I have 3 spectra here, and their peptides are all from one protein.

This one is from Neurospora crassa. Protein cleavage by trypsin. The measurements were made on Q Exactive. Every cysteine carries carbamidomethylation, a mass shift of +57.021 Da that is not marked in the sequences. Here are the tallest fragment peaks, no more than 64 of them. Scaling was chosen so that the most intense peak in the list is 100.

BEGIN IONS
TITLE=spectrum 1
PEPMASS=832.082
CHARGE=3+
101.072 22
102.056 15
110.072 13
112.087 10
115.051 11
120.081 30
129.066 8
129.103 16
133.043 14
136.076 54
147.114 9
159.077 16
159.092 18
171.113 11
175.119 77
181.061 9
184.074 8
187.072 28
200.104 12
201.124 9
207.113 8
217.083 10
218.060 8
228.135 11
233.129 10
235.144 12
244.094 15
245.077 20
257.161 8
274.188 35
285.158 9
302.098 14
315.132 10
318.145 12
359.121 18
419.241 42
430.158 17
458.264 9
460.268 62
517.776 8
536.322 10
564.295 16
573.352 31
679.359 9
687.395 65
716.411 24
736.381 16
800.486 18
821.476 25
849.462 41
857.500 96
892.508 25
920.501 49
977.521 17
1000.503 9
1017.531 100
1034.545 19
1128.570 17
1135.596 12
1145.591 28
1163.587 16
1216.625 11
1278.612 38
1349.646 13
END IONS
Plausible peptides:
* VYRPYGLAGGEDAQCGLNLWVR | 0.99
What each peak is: 101.072 imm Q, 102.056 imm E, 112.087 imm R-NH3, 115.051 internal GG, 129.066 internal AG, 133.043 imm C(cam), 136.076 imm Y, 159.077 internal GE-CO, 159.092 imm W, 171.113 internal GL, 175.119 y1, 187.072 internal GE, 200.104 internal AQ, 217.083 internal ED-CO, 218.060 internal CG, 228.135 internal LN, 235.144 a2, 244.094 internal GGE, 245.077 internal ED, 257.161 y2-NH3, 274.188 y2, 285.158 internal GLN, 302.098 internal GED, 315.132 internal DAQ, 318.145 internal PYG, 359.121 internal GGED, 419.241 b3, 460.268 y3, 517.776 b10^2, 573.352 y4, 679.359 b5, 687.395 y5, 736.381 b6, 800.486 y6, 849.462 b7, 857.500 y7, 892.508 a8, 920.501 b8, 977.521 b9, 1000.503 y8-NH3, 1017.531 y8, 1034.545 b10, 1128.570 y9-NH3, 1135.596 a11, 1145.591 y9, 1163.587 b11, 1216.625 y10, 1278.612 b12, 1349.646 b13

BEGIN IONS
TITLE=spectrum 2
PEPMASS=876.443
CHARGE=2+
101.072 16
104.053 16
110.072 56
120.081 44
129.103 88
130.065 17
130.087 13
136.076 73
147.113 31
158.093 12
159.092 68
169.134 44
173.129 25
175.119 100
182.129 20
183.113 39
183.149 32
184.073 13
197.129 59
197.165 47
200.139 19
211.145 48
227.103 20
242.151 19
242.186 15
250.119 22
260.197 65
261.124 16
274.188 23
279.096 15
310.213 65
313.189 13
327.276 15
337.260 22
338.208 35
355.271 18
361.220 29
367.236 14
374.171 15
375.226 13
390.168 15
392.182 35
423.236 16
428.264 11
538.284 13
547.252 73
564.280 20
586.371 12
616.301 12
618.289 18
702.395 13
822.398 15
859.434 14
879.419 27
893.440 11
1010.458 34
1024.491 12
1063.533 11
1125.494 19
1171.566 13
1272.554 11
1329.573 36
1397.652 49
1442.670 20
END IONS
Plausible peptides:
* IPVIGFDMGGTSTDVSR | 0.90
What each peak is: 104.053 imm M, 120.081 imm F, 158.093 y1-NH3, 175.119 y1, 183.149 a2, 211.145 b2, 310.213 b3, 361.220 y3, 367.236 internal PVIG, 822.398 y8, 879.419 y9, 1010.458 y10, 1125.494 y11, 1272.554 y12, 1329.573 y13, 1442.670 y14

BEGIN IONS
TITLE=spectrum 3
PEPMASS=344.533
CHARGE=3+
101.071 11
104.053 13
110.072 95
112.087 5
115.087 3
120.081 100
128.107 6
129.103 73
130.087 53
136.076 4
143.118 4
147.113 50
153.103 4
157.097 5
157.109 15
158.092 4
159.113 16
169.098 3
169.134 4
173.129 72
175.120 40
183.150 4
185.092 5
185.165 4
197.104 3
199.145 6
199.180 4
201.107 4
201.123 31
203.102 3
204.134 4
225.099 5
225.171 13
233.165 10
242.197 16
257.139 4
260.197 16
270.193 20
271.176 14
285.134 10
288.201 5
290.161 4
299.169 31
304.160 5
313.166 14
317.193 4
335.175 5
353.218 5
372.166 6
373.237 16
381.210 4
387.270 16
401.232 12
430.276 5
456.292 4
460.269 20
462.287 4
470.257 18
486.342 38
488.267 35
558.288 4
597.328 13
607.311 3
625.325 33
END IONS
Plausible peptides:
* RIMSHFLK | 0.99
What each peak is: 104.053 imm M, 110.072 imm H, 112.087 imm R-NH3, 120.081 imm F, 129.103 y1-H2O, 130.087 y1-NH3, 147.113 y1, 197.104 internal SH-CO, 201.123 b3^2, 204.134 y3^2, 225.099 internal SH, 242.197 a2, 257.139 internal HF-CO, 260.197 y2, 270.193 b2, 285.134 internal HF, 304.160 b5-H2O^2, 313.166 b5^2, 372.166 internal SHF, 373.237 a3, 401.232 b3, 460.269 a4, 470.257 b4-H2O, 488.267 b4, 597.328 a5, 607.311 b5-H2O, 625.325 b5

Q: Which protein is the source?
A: 5-oxoprolinase (NCU04569, V5INS7).

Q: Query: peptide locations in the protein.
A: RIMSHFLK (54-61), IPVIGFDMGGTSTDVSR (338-354), VYRPYGLAGGEDAQCGLNLWVR (1249-1270).

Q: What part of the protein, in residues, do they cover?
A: Sequence coverage is 3% (47 of 1375 residues).